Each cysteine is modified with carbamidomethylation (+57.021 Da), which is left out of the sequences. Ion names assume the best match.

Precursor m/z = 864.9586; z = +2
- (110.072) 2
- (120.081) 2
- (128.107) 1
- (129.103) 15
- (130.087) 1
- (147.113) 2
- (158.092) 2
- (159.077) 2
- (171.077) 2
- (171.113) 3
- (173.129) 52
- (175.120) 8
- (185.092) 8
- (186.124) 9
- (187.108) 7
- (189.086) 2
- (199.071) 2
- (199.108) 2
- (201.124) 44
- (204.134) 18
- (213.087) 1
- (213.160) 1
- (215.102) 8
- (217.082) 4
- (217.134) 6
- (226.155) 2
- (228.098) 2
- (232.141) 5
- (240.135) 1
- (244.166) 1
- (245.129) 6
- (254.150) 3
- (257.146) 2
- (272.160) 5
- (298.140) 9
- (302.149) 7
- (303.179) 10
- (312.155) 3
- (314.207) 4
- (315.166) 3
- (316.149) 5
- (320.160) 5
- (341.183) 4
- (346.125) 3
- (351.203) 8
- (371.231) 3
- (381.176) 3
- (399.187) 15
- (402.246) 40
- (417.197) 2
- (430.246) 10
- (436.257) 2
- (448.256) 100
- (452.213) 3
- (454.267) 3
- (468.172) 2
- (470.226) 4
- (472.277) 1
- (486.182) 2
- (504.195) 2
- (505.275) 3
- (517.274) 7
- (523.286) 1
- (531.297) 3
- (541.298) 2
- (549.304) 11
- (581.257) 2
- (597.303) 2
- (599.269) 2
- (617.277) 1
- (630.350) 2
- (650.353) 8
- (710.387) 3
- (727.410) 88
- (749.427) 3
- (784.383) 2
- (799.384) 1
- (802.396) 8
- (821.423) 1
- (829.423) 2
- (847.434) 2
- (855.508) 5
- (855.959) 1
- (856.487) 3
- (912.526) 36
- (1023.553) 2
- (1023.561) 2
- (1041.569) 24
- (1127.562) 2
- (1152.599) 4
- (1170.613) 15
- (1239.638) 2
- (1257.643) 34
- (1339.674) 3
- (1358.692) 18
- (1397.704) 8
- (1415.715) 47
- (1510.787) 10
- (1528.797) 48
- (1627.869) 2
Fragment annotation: 158.092: y1-17; 159.077: int GT; 171.077: int TS-18; 171.113: int LG; 173.129: a2; 175.120: y1; 186.124: int GK; 187.108: int DV-28; 189.086: int TS; 199.071: int SE-18; 201.124: b2; 213.160: int VL; 215.102: int DV; 217.082: int SE; 226.155: int KP; 232.141: y2; 254.150: int LGT-18; 272.160: int LGT; 303.179: y3; 314.207: b3; 315.166: int EGK; 346.125: int SEE; 371.231: b4; 402.246: y4; 448.256: y9-17^2; 454.267: b5-18; 472.277: b5; 517.274: y5; 541.298: b6-18; 710.387: y7-17; 727.410: y7; 799.384: b8-18; 855.508: y8; 855.959: precursor-18^2; 912.526: y9; 1023.561: y10-18; 1041.569: y10; 1152.599: y11-18; 1170.613: y11; 1239.638: y12-18; 1257.643: y12; 1358.692: y13; 1397.704: y14-18; 1415.715: y14; 1510.787: y15-18; 1528.797: y15; 1627.869: y16
First choice: TVLGTSEEGKPLDVAGR
ID confidence: high, 99%
Could also be: none found
Calculated monoisotopic mass: 1727.9054 Da | Precursor error: -1.6 ppm | Cleavages seen: 15 of 16

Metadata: Species in the dataset: Spodoptera frugiperda and Trichoplusia ni. Conditions of this sample: strain: Sf21; material: cells; extract: tryptic peptides, high pH reversed-phase prefractionated; method: MaxQuant Andromeda peak list, HCD FTMS. Proteolysis: trypsin. The peak lists were processed by MaxQuant, which moves fragments of known charge to their 1+ m/z.